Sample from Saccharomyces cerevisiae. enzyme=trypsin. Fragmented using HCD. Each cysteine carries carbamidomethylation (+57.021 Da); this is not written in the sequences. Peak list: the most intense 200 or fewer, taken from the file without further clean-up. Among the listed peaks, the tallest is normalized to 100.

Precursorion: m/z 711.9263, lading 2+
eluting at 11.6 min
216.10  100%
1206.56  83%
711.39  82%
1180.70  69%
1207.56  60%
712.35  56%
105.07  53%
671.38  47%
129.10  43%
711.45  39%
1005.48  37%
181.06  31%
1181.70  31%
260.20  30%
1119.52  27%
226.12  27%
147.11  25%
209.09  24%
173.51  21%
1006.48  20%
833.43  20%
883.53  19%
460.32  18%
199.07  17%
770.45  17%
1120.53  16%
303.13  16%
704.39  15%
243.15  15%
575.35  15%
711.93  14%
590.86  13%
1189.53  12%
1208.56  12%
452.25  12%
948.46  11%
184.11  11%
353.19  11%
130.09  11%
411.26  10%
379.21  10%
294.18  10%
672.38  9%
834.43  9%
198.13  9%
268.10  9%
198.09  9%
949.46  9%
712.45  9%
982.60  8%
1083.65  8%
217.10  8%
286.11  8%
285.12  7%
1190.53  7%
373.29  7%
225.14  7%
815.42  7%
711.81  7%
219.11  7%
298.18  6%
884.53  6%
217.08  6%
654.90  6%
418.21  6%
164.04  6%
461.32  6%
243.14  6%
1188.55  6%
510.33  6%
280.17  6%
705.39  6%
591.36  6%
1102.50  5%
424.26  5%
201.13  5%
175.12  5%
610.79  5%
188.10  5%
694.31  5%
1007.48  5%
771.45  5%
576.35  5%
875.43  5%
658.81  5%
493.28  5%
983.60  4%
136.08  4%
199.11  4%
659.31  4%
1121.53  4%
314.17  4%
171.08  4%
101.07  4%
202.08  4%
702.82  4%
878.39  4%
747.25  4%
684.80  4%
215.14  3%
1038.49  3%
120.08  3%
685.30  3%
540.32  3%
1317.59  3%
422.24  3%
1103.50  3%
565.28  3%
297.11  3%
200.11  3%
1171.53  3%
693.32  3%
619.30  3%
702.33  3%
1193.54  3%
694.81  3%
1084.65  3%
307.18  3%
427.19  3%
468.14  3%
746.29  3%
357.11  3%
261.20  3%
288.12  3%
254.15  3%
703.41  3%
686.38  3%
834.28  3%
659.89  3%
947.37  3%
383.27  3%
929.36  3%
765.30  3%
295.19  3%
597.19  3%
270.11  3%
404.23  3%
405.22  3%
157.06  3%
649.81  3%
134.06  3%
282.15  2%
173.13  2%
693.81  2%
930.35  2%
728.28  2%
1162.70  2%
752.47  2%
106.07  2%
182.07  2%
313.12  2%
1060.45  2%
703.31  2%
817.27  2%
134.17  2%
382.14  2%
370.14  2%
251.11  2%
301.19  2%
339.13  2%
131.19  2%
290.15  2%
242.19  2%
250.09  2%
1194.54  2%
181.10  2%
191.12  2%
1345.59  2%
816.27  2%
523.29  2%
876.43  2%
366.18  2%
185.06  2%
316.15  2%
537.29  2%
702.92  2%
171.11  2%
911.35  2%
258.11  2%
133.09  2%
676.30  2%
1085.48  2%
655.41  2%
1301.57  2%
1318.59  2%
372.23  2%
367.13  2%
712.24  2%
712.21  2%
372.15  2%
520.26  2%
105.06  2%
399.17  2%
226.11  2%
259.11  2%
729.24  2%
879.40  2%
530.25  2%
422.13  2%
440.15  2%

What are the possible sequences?
NKPTVLVPTTAGPK
Est. probability: 99%

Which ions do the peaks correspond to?
y1-18 = 129.10; y1-17 = 130.09; y1 = 147.11; b2-18 = 225.14; b2-17 = 226.12; b2 = 243.15; int(PTV-18) = 280.17; int(PTV) = 298.18; y3 = 301.19; y4 = 372.23; int(PTVL) = 411.26; int(PTVLV) = 510.33; b5-17 = 523.29; b5 = 540.32; y12^2 = 590.86; y12^2+i = 591.36; y13^2 = 654.90; y13^2+i = 655.41; y7 = 671.38; y7+i = 672.38; precursor-18^2 = 702.92; precursor-17^2 = 703.41; precursor^2 = 711.93; b7 = 752.47; y8 = 770.45; y8+i = 771.45; y9 = 883.53; y9+i = 884.53; y10 = 982.60; y10+i = 983.60; y11 = 1083.65; y11+i = 1084.65; y12-18 = 1162.70; y12 = 1180.70; y12+i = 1181.70